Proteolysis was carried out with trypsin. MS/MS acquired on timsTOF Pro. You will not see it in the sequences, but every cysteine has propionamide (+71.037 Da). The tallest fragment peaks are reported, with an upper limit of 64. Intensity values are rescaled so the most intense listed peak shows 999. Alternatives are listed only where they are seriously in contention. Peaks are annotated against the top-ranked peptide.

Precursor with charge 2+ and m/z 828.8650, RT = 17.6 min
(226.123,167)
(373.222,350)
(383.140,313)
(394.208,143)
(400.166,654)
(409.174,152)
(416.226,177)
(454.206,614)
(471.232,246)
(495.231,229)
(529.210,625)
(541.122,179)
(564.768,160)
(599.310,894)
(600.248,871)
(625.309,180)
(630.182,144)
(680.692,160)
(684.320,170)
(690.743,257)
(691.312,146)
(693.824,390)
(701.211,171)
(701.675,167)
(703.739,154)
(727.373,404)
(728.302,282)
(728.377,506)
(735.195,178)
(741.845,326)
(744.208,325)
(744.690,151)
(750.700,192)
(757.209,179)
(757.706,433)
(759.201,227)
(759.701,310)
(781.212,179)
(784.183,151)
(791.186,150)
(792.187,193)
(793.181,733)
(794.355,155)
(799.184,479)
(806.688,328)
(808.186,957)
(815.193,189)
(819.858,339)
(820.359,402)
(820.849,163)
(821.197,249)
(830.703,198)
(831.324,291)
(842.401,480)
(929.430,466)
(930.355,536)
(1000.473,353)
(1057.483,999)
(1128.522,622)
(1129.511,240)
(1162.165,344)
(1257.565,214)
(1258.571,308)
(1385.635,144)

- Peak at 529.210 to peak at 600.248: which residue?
  A residue mass of 71.037, that of alanine (A), matches the observed gap of 71.038.

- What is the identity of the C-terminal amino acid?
  Residue: arginine (R).

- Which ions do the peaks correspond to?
  y3 +PTR 373.222
y5 +PE 599.310
y6 +Q 727.373
y7 +D 842.401
y8 +S 929.430
y9 +A 1000.473
y10 +G 1057.483
y11 +A 1128.522
y11²⁺ 564.768
y12 +E 1257.565
y13 +Q 1385.635
y14²⁺ +P 741.845
b3 +CPQ 400.166
b4 +E 529.210
b5 +A 600.248
b7 +GA 728.302
b9 +SD 930.355
y13-H2O²⁺ 684.320
b3-NH3 383.140
prec-H2O²⁺ 819.858
prec-NH3²⁺ 820.359
y12+i 1258.571

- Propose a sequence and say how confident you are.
  CPQEAGASDQPEPTR - 0.99

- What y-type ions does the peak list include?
  y3, y5, y6, y7, y8, y9, y10, y11, y12, y13 and y14.

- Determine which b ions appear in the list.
  b3, b4, b5, b7 and b9.

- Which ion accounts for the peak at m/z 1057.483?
  m/z 1057.483 is y10: the last 10 residues (GASDQPEPTR), charge 1+.

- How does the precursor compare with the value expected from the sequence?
  Calculated m/z 828.8678 implies an error of -3.3 ppm.